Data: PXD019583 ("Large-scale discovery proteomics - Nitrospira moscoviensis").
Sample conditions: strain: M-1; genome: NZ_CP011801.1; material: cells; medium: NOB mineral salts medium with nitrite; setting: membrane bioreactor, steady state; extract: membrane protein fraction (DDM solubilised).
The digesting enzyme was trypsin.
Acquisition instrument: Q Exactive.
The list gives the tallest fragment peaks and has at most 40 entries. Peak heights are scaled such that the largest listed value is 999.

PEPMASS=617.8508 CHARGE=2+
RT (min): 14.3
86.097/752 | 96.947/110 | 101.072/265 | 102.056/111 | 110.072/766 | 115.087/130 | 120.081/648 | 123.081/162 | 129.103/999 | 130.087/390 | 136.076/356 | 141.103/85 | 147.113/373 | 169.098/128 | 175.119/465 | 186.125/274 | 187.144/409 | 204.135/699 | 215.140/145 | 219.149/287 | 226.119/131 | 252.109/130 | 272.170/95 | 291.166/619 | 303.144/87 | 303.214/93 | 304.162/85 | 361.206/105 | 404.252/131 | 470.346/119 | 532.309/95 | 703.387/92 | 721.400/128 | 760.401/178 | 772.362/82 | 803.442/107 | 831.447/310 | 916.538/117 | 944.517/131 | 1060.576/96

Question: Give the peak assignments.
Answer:
ion	m/z
imm L/I	86.097
imm Q	101.072
y1-H2O	129.103
y1-NH3	130.087
imm Y	136.076
y1	147.113
y2-H2O	186.125
y2	204.135
y3	291.166
b2-NH3	303.144
y4	404.252
y6	532.309
b6	703.387
b7	760.401
b8	831.447
a9	916.538
b9	944.517

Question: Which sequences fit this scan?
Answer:
#1 YRAALQGALSGK (99%)